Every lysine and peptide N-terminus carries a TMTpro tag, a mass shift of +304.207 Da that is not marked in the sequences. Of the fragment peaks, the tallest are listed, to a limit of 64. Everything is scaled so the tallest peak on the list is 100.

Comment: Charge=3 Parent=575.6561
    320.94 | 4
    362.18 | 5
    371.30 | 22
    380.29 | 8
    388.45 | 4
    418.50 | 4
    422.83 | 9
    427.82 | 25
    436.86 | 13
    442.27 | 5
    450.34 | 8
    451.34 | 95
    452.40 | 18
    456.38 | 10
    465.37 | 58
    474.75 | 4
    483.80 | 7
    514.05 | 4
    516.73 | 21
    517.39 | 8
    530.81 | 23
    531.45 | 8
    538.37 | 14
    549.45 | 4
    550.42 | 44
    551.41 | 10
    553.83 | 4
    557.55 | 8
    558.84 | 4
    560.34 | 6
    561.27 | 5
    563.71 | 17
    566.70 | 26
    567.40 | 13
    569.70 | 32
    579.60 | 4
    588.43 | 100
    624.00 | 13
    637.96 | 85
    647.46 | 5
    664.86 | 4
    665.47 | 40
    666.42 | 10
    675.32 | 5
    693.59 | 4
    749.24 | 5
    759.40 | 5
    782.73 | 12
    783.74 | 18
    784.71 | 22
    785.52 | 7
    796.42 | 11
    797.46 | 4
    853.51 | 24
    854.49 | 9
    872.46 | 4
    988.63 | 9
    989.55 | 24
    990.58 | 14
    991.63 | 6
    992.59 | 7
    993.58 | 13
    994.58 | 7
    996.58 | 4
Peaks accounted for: 588.43 b_8^2 | 451.34 y_1 | 637.96 b_9^2 | 465.37 b_6^2 | 550.42 y_2 | 665.47 y_3 | 569.70 precursor-18^3 | 853.51 y_5 | 530.81 b_7^2 | 452.40 y_1 M+1 | 436.86 b_5^2 | 796.42 y_4 | 456.38 b_6-18^2 | 551.41 y_2 M+1 | 666.42 y_3 M+1 | 854.49 y_5 M+1 | 483.80 y_6^2 | 759.40 b_4 | 647.46 y_3-18 | 442.27 b_1 | 872.46 b_5 | 797.46 y_4 M+1
Sequence: HESTLGMDVK
Assignment confidence: 99%
Mods: only the fixed ones; Molecular formula: C62[13C]14H127N15[15N]4O23S; Precursor mass error: +2.4 ppm; Backbone bonds with an ion: 7 of 9; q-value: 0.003; Precursor neutral mass: 1723.946 Da; Order not fixed by the main ion series: E2-T4

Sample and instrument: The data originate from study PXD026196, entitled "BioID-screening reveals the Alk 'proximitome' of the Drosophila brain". Species sampled: Drosophila melanogaster. Experimental condition: material: larval brain; extract: streptavidin pull-down of biotinylated proteins. Proteolysis was carried out with trypsin. Mass spectrometer Orbitrap Fusion Lumos, fragmentation CID. Expect fragment mass errors of up to 0.5 m/z.